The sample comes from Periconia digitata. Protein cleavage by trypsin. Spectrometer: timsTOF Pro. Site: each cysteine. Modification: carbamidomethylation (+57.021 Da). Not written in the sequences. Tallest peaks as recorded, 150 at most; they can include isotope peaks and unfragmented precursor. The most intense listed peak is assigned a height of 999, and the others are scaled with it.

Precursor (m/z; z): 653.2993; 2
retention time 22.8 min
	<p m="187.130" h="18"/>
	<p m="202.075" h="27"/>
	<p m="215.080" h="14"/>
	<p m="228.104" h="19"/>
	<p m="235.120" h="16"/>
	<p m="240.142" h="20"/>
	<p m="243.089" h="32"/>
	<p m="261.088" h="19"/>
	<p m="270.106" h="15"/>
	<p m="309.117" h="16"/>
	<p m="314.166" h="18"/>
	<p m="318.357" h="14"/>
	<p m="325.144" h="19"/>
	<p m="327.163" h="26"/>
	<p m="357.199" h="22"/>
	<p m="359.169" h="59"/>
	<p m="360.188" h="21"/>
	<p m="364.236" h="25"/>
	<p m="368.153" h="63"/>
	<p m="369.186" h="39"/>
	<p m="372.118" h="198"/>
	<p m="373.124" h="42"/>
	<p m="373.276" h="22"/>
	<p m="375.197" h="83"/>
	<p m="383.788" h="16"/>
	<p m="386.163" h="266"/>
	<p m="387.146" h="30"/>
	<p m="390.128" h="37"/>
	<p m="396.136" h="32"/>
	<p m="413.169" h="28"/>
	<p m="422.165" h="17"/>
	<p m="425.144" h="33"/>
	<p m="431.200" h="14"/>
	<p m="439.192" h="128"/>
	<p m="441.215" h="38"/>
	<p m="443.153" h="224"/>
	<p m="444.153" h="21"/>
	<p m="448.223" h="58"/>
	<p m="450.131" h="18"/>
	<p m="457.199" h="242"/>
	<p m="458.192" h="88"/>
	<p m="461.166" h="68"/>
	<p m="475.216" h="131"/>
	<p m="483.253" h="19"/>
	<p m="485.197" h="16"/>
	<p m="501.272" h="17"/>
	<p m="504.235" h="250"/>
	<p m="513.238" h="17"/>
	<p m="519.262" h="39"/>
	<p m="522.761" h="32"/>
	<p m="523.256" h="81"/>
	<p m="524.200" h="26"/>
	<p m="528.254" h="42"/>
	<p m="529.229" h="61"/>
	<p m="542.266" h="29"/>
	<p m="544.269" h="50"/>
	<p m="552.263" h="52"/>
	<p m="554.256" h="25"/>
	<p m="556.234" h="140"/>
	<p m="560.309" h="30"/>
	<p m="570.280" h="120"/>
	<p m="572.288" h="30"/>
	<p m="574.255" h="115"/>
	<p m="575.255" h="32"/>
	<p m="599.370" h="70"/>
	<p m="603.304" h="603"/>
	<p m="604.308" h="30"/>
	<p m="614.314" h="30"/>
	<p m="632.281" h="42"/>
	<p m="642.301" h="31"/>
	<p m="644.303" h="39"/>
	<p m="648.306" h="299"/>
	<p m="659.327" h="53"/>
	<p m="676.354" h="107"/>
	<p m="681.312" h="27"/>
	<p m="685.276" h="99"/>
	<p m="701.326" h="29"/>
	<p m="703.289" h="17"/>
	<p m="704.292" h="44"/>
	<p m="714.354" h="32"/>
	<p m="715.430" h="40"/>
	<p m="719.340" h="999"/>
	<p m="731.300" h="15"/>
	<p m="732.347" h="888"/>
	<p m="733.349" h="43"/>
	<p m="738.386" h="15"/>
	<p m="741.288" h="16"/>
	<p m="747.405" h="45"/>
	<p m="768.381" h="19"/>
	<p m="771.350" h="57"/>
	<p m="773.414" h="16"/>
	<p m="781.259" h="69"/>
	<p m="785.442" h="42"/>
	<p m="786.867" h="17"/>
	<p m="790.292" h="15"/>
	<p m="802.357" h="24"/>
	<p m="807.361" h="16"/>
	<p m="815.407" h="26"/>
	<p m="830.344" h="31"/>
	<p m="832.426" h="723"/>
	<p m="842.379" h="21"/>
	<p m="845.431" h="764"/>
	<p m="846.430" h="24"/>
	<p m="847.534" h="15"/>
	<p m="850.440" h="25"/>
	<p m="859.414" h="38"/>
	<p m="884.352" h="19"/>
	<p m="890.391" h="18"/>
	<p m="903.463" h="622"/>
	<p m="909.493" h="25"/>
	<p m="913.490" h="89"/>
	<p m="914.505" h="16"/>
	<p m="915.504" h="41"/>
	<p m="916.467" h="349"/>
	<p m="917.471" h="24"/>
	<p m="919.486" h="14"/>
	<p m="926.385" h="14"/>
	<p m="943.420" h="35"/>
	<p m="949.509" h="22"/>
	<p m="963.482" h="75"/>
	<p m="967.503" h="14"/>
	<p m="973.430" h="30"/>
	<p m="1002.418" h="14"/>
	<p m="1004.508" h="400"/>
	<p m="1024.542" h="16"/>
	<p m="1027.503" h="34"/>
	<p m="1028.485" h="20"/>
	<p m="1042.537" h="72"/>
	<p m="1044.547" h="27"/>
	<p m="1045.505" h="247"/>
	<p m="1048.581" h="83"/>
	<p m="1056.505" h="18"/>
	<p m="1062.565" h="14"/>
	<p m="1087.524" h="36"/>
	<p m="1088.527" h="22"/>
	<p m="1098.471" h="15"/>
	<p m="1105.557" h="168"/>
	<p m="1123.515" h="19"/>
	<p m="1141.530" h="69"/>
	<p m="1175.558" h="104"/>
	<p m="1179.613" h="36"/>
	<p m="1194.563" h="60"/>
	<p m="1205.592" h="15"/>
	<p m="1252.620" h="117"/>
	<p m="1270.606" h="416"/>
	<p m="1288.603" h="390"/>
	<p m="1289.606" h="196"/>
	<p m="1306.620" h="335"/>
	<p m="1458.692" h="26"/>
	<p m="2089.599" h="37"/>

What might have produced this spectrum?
{"EMEALEVEEAR": "very strong, 99%"}

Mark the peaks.
b2 at 261.088, internal EAL at 314.166, b3-H2O at 372.118, b3-H2O iso1 at 373.124, y3 at 375.197, b3 at 390.128, b4-H2O at 443.153, b4-H2O iso1 at 444.153, b4 at 461.166, y4 at 504.235, y9++ at 523.256, b5-H2O at 556.234, b5 at 574.255, b5 iso1 at 575.255, y5 at 603.304, y5 iso1 at 604.308, b6-H2O at 685.276, b6 at 703.289, y6 at 732.347, y6 iso1 at 733.349, b7 at 802.357, y7 at 845.431, y7 iso1 at 846.430, y8 at 916.467, y8 iso1 at 917.471, y9-H2O at 1027.503, y9-NH3 at 1028.485, y9 at 1045.505